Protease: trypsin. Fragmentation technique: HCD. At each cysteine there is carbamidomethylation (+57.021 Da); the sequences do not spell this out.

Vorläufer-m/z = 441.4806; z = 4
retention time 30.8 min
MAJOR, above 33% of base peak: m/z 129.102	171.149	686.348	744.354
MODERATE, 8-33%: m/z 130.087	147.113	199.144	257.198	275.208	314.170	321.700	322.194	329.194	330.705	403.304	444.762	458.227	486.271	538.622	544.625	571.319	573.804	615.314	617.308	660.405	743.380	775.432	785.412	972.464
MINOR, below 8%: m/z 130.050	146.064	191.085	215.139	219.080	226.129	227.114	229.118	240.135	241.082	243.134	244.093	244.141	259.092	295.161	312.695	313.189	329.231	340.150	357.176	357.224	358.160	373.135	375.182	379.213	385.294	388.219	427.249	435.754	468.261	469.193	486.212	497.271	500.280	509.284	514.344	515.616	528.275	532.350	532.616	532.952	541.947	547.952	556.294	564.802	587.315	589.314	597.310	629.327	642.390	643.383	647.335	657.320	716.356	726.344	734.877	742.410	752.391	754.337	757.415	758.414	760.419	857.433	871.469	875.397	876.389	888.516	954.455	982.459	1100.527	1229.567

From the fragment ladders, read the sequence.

In neutral form, the 4+ precursor at m/z 441.4806 has a mass of 1761.893 Da.

y ions read from the C-terminal end; the starting point is water plus a proton (19.018):
y1 147.113: +128.095 = K
y2 275.208: +128.095 = K
y3 403.304: +128.096 = K
y4 532.350: +129.046 = E
y5 660.405: +128.055 = Q
y6 775.432: +115.027 = D
y7 888.516: +113.084 = L/I
Delta (MH+ - last y): 874.38 = residues not identified by this step

With a proton (1.007) as the starting point, the b ladder from the N-terminus reads:
b2 219.080: +218.073 = maybe A + M(+15.99), or M + S; order not shown
b3 375.182: +156.102 = R
b5 617.308: +242.126 = maybe E + L/I, or K + N; order not shown
b7 875.397: +258.089 = maybe E + E

So far the sequence reads <gap 218.073>R<gap 242.126><gap 258.089>LDQEKKK, with masses in place of the unread parts. Leu and Ile weigh the same, so both are written L.

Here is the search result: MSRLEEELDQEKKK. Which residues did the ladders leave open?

MS accounts for the 218.073 gap (calc. 218.073).
LE accounts for the 242.126 gap (calc. 242.127).
EE accounts for the 258.089 gap (calc. 258.085).
The peptide's calculated mass is 1761.893 Da.

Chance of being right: 99%
Fragment annotation: y_1-H2O at 129.102, y_13^3 at 544.625, y_1 at 147.113, internal-SRLE at 486.271, y_7^2 at 444.762, y_6 at 775.432, y_1-NH3 at 130.087, b_5 at 617.308, y_5-NH3^2 at 322.194, y_2 at 275.208, y_2-H2O at 257.198, y_5-H2O^2 at 321.700, y_3 at 403.304, y_9^2 at 573.804, y_5 at 660.405, y_5^2 at 330.705, y_4 at 532.350, b_7 at 875.397, y_9-H2O^2 at 564.802, y_8-H2O^2 at 500.280, y_5-NH3 at 643.383, y_8^2 at 509.284, a_2 at 191.085, internal-EE-H2O at 241.082, y_10-H2O^2 at 629.327, internal-LD at 229.118, y_7-H2O^2 at 435.754, y_6^2 at 388.219, b_3 at 375.182, internal-SR at 244.141, y_7 at 888.516, internal-DQE at 373.135, y_6-H2O^2 at 379.213, y_3-H2O at 385.294, internal-EE at 259.092, internal-LE-CO at 215.139, y_5-H2O at 642.390, internal-LE at 243.134, internal-DQ at 244.093, b_2 at 219.080, y_6-H2O at 757.415, y_12^3 at 515.616, internal-SRL at 357.224, internal-RLEE at 528.275, internal-LDQ at 357.176, a_5 at 589.314, internal-SR-H2O at 226.129, internal-ELD-H2O at 340.150, internal-ELD at 358.160